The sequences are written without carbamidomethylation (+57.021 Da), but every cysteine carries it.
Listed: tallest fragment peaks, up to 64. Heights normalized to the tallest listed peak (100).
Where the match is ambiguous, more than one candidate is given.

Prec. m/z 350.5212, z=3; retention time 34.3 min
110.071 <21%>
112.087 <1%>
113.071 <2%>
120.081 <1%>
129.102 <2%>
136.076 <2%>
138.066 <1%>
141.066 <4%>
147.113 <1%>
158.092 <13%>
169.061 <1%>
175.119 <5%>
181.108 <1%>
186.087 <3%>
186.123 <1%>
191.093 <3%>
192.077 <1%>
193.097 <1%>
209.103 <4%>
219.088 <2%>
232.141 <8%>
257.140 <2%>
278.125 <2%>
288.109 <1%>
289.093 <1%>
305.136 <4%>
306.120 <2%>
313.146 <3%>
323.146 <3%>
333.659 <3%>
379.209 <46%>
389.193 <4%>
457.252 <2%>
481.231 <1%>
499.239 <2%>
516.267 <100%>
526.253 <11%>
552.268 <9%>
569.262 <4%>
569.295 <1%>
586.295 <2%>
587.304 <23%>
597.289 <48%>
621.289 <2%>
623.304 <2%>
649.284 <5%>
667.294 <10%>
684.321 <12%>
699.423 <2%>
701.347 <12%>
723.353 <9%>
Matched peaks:
m/z 175.12: y1
m/z 457.25: y4
m/z 586.30: y5
m/z 723.35: y6
m/z 158.09: y1-NH3
m/z 569.26: y5-NH3
m/z 110.07: H immonium
m/z 112.09: R-NH3 immonium
Possible identities: {"LNVHEGPQR": "65%"}
Measured neutral mass: 1048.542 Da

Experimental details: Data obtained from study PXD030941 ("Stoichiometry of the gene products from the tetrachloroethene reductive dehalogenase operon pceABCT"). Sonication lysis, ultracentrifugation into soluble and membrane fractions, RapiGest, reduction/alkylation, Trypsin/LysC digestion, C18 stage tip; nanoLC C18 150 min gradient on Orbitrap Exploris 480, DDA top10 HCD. Proteolysis was carried out with trypsin. MS/MS acquired on Orbitrap Exploris 480.